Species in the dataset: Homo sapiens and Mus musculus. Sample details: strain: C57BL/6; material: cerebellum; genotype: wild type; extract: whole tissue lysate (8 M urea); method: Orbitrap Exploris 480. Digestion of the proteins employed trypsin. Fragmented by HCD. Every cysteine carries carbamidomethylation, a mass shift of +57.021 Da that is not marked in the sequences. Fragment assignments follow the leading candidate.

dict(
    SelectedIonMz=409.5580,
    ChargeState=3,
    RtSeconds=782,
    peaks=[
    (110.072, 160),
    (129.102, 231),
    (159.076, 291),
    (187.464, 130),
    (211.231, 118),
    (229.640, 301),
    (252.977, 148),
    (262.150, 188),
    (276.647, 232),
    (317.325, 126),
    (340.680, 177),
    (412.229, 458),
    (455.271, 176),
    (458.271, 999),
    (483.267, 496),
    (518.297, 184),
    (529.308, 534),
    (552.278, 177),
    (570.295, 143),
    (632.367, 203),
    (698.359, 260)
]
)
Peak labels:
159.076 → internal AS
229.640 → y4++
262.150 → y2
276.647 → b6-H2O++
340.680 → b7-H2O++
412.229 → b4
455.271 → a5
458.271 → y4
483.267 → b5
529.308 → y5
570.295 → b6
698.359 → b7
Assignment: RSPAASQAPVSR (very strong, 99%)
Modifications: none | Theoretical neutral mass: 1225.6527 Da | Precursor mass error: -0.5 ppm | Share of listed intensity explained: 74% | Backbone bonds with an ion: 6 of 11 | Protein: Phosphodiesterase (Pde4b, B1AWC9) | Organism: Mus musculus | Residues the ladder does not order: R1-A4, P9-V10, S11-R12